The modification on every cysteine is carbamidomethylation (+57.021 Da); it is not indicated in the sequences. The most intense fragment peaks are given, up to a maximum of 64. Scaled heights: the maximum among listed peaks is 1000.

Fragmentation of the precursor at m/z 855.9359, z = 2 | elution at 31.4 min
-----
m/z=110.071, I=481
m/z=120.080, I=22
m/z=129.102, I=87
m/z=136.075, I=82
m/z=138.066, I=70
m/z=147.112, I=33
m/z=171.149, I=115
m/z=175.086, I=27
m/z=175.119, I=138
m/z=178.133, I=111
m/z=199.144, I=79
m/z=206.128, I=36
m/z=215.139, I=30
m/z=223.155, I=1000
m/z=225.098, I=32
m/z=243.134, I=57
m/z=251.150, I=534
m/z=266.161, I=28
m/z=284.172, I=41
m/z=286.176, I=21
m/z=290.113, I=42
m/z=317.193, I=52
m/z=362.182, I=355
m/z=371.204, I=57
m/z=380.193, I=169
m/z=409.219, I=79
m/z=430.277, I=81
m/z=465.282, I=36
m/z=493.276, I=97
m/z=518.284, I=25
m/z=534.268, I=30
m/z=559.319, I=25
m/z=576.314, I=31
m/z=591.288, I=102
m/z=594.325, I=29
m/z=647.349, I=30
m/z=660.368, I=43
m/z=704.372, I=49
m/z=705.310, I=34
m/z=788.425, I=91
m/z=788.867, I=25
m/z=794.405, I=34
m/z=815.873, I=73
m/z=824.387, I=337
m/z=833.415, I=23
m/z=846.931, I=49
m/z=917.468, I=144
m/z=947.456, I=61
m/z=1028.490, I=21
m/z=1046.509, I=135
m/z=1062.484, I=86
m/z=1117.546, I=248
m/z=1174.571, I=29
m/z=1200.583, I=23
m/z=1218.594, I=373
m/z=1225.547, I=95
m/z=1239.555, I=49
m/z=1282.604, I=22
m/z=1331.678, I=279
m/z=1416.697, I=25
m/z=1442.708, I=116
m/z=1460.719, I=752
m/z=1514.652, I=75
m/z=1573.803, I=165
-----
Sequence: HIELTAEEQTEIAAR [0.99]
PTMs: none
Calculated mass: 1709.8584 Da
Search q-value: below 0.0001
Measured neutral mass: 1709.857 Da
Identified fragments: a2 (223.155), y13 (1460.719), b2 (251.150), imm. H (110.071), y11 (1218.594), b3-H2O (362.182), y12 (1331.678), y10 (1117.546), b3 (380.193), y14 (1573.803), y8 (917.468), y1 (175.119), y9 (1046.509), y13-H2O (1442.708), b4 (493.276), y7 (788.425), y4 (430.277), internal IE (243.134), y3 (317.193), parent-H2O++ (846.931), y6 (660.368), a4 (465.282), b7 (794.405), b5-H2O (576.314), b6-H2O (647.349), internal LT (215.139), b5 (594.325), y5 (559.319), y11-H2O (1200.583), y9-H2O (1028.490), internal LTA (286.176)

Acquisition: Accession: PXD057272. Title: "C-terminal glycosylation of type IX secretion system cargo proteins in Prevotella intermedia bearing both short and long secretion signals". This sample is of Prevotella intermedia ATCC 25611 = DSM 20706 origin. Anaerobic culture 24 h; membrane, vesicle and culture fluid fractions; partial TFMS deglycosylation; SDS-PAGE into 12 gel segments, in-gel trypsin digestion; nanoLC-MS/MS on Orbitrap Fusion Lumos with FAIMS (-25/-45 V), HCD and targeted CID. Conditions of this sample: strain: ATCC 25611; medium: brain-heart infusion and tryptic soy broth with hemin, vitamin K and cysteine; time: 24 h growth. Enzyme used for proteolysis: trypsin. Data were collected on Orbitrap Fusion Lumos.